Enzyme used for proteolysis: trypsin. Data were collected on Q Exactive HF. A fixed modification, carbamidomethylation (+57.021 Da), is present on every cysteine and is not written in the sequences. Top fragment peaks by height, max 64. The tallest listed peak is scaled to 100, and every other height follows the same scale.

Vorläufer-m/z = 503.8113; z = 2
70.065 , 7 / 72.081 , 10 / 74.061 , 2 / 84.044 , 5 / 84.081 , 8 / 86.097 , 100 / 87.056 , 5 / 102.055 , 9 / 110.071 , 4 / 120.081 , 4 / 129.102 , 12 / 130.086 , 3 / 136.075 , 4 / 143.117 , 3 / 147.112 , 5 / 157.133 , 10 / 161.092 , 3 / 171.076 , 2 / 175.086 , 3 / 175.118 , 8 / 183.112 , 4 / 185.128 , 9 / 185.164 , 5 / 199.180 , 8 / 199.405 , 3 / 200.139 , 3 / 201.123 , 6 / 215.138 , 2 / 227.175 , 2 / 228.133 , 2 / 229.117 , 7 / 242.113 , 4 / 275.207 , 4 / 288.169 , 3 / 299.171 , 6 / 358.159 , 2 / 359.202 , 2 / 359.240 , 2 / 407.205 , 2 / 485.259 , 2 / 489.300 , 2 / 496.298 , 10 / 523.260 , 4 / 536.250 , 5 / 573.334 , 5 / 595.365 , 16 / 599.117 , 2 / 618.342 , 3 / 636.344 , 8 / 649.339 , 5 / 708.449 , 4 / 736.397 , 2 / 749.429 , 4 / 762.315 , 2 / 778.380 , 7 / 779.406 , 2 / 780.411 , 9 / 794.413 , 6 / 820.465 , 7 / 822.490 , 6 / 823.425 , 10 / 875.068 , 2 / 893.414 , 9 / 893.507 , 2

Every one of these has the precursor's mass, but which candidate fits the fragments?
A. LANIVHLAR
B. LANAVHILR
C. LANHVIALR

A
b and y ions matched in the spectrum: 8 for A, 5 for B and 6 for C.

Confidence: 0.99
Marked peaks: 72.081 -> V immonium; 86.097 -> L/I immonium; 87.056 -> N immonium; 110.071 -> H immonium; 157.133 -> a2; 175.118 -> y1; 185.128 -> b2; 200.139 -> int NI-CO; 228.133 -> int NI; 299.171 -> b3; 359.240 -> y3; 496.298 -> y4; 595.365 -> y5; 708.449 -> y6; 822.490 -> y7
Likely co-fragmented peptide: IDELETMR, 2+, precursor 503.75. Ions: 229.117 -> b2; 358.159 -> b3; 407.205 -> y3; 536.250 -> y4; 778.380 -> y6